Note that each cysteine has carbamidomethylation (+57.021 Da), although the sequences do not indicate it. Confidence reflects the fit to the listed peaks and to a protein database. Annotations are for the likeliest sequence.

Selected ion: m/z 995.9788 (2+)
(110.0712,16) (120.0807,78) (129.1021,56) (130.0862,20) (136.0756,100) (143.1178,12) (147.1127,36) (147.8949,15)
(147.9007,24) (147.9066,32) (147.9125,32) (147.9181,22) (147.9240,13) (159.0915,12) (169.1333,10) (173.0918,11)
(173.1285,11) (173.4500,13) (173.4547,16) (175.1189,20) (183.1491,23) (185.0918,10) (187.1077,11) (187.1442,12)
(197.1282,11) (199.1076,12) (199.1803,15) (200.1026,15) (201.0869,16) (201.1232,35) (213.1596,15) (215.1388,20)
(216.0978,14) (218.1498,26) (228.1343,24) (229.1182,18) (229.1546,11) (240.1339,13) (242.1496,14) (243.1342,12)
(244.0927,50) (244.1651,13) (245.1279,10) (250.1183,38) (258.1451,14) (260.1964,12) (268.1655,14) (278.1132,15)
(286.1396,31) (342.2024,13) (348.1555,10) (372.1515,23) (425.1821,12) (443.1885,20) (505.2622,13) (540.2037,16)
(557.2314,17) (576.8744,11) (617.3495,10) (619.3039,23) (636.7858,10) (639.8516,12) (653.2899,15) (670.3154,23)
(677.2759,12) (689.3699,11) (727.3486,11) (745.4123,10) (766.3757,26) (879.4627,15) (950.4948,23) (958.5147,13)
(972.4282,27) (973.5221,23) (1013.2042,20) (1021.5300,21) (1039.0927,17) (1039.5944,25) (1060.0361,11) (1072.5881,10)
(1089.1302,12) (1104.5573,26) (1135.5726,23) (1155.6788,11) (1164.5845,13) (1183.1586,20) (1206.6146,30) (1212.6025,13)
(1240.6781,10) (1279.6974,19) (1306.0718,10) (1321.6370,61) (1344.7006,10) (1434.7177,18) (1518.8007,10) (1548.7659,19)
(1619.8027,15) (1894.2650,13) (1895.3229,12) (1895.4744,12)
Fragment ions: 147.1127 y1, 218.1498 y2, 505.2622 y5, 619.3039 y6, 766.3757 y7, 879.4627 y8, 950.4948 y9, 1021.5300 y10, 1135.5726 y11, 1206.6146 y12, 1321.6370 y13, 1434.7177 y14, 1548.7659 y15, 1619.8027 y16, 244.0927 b2, 372.1515 b3, 443.1885 b4, 557.2314 b5, 670.3154 b6, 129.1021 y1-H2O, 130.0862 y1-NH3, 201.1232 y2-NH3, 425.1821 b4-H2O, 540.2037 b5-NH3, 653.2899 b6-NH3, 216.0978 a2, 120.0807 immonium F
Proposed peptides:
- DQQANIDANAALFNSAEAK | high
Modifications: none; Chemical formula: C83H131N25O32; Monoisotopic mass: 1989.9392 Da; Share of listed intensity explained: 38%; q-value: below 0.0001; Protein: Peptidoglycan-associated lipoprotein (pal, A0AA86ALS5); Species: Sulfurospirillum multivorans

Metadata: Species in the dataset: Sulfurospirillum multivorans and Sulfurospirillum cavolei NBRC 109482. Experimental condition: material: cells; extract: crude extract, short SDS gel cleanup. Digestion enzyme: trypsin. Run on Orbitrap Fusion, fragmented with HCD.